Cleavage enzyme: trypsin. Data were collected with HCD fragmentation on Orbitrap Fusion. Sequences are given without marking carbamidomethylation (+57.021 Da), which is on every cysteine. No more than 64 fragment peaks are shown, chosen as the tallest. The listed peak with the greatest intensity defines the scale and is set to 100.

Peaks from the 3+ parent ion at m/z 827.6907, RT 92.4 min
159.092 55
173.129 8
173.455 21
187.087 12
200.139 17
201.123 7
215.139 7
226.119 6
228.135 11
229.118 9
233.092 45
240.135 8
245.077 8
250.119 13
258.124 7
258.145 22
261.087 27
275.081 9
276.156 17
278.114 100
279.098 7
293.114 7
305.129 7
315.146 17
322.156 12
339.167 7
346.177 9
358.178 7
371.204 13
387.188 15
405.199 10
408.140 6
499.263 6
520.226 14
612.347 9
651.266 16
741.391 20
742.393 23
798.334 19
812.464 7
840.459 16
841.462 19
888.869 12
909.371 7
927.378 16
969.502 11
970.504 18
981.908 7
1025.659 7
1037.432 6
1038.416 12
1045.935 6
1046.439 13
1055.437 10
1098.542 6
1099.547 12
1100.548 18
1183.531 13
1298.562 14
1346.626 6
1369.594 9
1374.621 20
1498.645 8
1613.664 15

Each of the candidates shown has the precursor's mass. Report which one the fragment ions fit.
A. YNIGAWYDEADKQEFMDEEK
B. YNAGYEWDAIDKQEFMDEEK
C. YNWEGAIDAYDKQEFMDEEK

A, i.e. YNIGAWYDEADKQEFMDEEK. b and y ions matched: 16 for A, 10 for B and 10 for C.

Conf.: 0.99
Marked peaks:
159.09 imm. W
200.14 int NI-28
228.14 int NI
245.08 int DE
250.12 a2
258.12 int AW
258.15 y2-18
261.09 b2-17
276.16 y2
278.11 b2
279.10 int YD
315.15 int GAW
387.19 y3-18
405.20 y3
408.14 int YDE
520.23 y4
651.27 y5
798.33 y6
888.87 y14^2
909.37 y7-18
927.38 y7
981.91 y15^2
1037.43 y8-18
1038.42 y8-17
1045.94 y17^2
1046.44 y17^2 M+1
1055.44 y8
1183.53 y9
1298.56 y10
1369.59 y11
1498.65 y12
1613.66 y13